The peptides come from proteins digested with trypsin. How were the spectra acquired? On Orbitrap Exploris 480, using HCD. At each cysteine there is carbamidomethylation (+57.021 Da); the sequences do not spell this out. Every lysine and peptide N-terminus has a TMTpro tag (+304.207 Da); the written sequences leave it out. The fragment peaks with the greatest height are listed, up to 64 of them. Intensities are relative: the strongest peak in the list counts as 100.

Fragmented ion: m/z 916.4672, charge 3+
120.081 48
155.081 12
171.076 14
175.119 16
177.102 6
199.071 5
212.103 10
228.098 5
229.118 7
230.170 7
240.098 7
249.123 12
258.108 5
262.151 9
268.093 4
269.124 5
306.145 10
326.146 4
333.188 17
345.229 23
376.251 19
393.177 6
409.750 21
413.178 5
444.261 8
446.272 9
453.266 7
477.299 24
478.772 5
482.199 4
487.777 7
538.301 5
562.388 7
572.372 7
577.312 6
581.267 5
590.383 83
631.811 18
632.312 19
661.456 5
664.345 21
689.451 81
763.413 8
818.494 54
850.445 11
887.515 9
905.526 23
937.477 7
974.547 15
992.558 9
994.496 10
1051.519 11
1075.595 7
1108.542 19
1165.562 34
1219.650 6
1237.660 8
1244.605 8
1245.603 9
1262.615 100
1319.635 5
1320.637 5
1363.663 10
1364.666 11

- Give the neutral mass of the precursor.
  2746.380 Da, where the mass equals 3 times (m/z − 1.00728).

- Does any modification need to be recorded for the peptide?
  No.

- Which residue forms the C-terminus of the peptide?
  R, that is, arginine.

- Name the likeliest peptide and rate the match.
  ATLVESSTSGFTPGGGGSSVSMIASR
Reliability: 99%

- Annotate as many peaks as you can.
  - 120.081: imm. F
- 155.081: internal-PG
- 175.119: y_1
- 212.103: internal-PGG
- 229.118: internal-VE
- 249.123: internal-FT
- 262.151: y_2
- 269.124: internal-PGGG
- 306.145: internal-GFT
- 326.146: internal-PGGGG
- 333.188: y_3
- 376.251: b_1
- 393.177: internal-TSGF
- 413.178: internal-PGGGGS
- 446.272: y_4
- 477.299: b_2
- 562.388: a_3
- 572.372: b_3-H2O
- 577.312: y_5
- 590.383: b_3
- 631.811: y_14++
- 632.312: y_14++ iso1
- 661.456: a_4
- 664.345: y_6
- 689.451: b_4
- 763.413: y_7
- 818.494: b_5
- 850.445: y_8
- 887.515: b_6-H2O
- 905.526: b_6
- 937.477: y_9
- 974.547: b_7-H2O
- 992.558: b_7
- 994.496: y_10
- 1051.519: y_11
- 1075.595: b_8-H2O
- 1108.542: y_12
- 1165.562: y_13
- 1219.650: b_10-H2O
- 1237.660: b_10
- 1244.605: y_14-H2O
- 1245.603: y_14-H2O iso1
- 1262.615: y_14
- 1363.663: y_15
- 1364.666: y_15 iso1